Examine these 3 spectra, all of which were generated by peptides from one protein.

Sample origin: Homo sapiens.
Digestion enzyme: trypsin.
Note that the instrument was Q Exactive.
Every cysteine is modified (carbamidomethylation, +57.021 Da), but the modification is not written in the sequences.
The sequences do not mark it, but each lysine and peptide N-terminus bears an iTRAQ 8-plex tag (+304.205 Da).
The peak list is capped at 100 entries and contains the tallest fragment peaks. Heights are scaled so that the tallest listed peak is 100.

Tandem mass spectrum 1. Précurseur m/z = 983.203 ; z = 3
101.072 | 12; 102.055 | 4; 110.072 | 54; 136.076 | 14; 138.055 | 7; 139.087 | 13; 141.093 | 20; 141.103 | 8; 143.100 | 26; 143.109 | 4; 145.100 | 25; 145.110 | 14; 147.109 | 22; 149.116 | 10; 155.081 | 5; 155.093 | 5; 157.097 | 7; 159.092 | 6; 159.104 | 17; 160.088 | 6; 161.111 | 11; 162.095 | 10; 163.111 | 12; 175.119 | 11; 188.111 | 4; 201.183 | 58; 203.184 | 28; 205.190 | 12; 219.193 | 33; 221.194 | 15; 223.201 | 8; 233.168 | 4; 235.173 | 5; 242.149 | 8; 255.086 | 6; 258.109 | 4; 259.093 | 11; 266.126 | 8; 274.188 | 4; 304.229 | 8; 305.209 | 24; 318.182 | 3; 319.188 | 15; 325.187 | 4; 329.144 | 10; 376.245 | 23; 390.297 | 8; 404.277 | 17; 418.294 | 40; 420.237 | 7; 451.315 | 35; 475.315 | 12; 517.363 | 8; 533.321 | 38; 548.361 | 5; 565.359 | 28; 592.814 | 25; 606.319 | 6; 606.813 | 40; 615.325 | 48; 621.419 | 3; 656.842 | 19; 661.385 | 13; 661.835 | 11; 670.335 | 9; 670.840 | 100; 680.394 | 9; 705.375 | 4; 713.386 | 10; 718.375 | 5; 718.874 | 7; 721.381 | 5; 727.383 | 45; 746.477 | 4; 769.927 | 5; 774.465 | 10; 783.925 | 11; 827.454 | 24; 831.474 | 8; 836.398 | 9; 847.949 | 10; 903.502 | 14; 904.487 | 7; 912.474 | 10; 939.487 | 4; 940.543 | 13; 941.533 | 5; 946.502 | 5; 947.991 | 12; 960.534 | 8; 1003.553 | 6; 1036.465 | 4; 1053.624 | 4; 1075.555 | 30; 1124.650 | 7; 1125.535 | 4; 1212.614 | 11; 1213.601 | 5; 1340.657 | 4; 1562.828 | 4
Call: IDQLEGDHQLIQEALIFDNK
Match confidence: confident
Explained peaks: Imm-Q = 101.072, Imm-E = 102.055, Imm-H = 110.072, internal-QL = 242.149, internal-QE = 258.109, internal-HQ = 266.126, cleaved tag = 305.209, internal-QEA = 329.144, a1 = 390.297, b1 = 418.294, y1 = 451.315, b2 = 533.321, y2 = 565.359, b8++ = 606.813, b3 = 661.385, b9-H2O++ = 661.835, b9++ = 670.840, y3 = 680.394, b10-H2O++ = 718.375, b10-NH3++ = 718.874, b10++ = 727.383, b4 = 774.465, b11++ = 783.925, y4 = 827.454, b12++ = 847.949, b5 = 903.502, b13++ = 912.474, b14-NH3++ = 939.487, y5 = 940.543, b14++ = 947.991, b6 = 960.534, y6 = 1053.624, b7 = 1075.555, y7 = 1124.650, b8 = 1212.614, b9 = 1340.657

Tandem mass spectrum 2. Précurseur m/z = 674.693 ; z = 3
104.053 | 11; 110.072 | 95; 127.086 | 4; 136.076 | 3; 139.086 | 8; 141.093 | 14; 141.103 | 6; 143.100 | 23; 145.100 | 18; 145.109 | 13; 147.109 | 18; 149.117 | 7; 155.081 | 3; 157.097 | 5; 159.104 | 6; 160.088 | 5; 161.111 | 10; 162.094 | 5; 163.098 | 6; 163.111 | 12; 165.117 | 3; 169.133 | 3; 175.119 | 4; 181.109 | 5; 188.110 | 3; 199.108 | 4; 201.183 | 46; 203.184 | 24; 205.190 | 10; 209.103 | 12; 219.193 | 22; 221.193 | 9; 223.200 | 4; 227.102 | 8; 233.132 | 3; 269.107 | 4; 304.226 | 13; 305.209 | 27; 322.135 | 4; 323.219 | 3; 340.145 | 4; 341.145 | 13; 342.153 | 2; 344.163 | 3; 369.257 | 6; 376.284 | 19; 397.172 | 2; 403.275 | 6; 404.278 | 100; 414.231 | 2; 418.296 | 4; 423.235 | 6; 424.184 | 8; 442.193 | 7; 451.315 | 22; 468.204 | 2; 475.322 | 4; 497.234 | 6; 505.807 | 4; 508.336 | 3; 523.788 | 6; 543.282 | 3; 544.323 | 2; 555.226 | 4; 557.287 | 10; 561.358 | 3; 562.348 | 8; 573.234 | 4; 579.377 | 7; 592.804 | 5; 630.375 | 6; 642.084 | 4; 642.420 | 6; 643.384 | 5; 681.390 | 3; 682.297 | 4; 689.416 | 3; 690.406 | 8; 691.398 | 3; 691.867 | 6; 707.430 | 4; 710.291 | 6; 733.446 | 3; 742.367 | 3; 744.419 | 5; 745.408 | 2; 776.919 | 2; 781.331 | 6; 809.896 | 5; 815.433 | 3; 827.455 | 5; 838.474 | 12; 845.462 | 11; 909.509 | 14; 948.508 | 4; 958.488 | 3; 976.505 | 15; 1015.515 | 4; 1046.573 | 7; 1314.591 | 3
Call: VPENTMHAMQQK
Match confidence: confident
Explained peaks: Imm-M = 104.053, Imm-H = 110.072, internal-HA-CO = 181.109, internal-PE-CO = 199.108, internal-HA = 209.103, internal-PE = 227.102, internal-MH = 269.107, cleaved tag = 305.209, internal-MHA = 340.145, internal-PEN = 341.145, a1 = 376.284, b1 = 404.278, internal-PENT = 442.193, y1 = 451.315, internal-HAMQ = 468.204, y6++ = 523.788, b7++ = 557.287, y2-NH3 = 562.348, internal-PENTM = 573.234, y2 = 579.377, b8++ = 592.804, b3 = 630.375, y3-NH3 = 690.406, y3 = 707.430, internal-PENTMH = 710.291, b4 = 744.419, y11++ = 809.896, b5-H2O = 827.455, y4 = 838.474, b5 = 845.462, y5 = 909.509, a6 = 948.508, b6-H2O = 958.488, b6 = 976.505, y6 = 1046.573

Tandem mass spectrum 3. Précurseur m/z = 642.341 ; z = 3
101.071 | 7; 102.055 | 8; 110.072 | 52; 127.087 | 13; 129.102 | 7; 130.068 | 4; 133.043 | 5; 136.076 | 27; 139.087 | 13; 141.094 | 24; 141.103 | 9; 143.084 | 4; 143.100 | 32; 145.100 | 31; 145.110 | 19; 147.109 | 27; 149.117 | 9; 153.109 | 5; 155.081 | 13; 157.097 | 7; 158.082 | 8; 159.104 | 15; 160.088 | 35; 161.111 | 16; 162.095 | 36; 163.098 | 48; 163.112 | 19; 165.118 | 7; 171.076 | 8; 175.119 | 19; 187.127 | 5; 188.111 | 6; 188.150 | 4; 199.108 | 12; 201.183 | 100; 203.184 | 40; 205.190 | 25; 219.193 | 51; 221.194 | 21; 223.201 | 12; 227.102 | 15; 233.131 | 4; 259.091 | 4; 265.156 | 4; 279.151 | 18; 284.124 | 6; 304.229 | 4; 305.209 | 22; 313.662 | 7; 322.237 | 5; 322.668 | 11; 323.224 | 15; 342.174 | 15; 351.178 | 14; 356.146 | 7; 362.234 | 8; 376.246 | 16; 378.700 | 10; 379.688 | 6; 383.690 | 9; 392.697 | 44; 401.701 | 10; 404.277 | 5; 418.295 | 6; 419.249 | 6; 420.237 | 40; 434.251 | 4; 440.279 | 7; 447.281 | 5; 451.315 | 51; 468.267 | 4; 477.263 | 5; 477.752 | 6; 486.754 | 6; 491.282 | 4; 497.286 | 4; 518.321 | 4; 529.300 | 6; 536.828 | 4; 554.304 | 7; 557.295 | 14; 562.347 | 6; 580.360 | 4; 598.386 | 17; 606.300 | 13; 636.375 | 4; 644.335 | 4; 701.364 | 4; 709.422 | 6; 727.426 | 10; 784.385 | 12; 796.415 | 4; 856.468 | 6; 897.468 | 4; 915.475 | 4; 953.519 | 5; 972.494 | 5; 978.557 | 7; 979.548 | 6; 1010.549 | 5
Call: DHSGTLGPEEFK
Match confidence: confident
Explained peaks: Imm-E = 102.055, Imm-H = 110.072, b2++ = 279.151, internal-GPE = 284.124, cleaved tag = 305.209, b3-H2O++ = 313.662, b3++ = 322.668, b4-H2O++ = 342.174, b4++ = 351.178, internal-PEE = 356.146, b5-H2O++ = 392.697, b5++ = 401.701, b1 = 420.237, y1 = 451.315, y5++ = 477.263, b7-H2O++ = 477.752, b7++ = 486.754, a2 = 529.300, b2 = 557.295, y2 = 598.386, y3-H2O = 709.422, y3 = 727.426, b5-H2O = 784.385, y4 = 856.468, b6-H2O = 897.468, b6 = 915.475, y5 = 953.519, b7 = 972.494, y6 = 1010.549

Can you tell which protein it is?
Alpha-actinin-1 (ACTN1, P12814).

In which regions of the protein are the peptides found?
VPENTMHAMQQK (301-312), IDQLEGDHQLIQEALIFDNK (685-704), DHSGTLGPEEFK (761-772).

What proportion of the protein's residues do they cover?
They cover 44 of 892 residues (5%).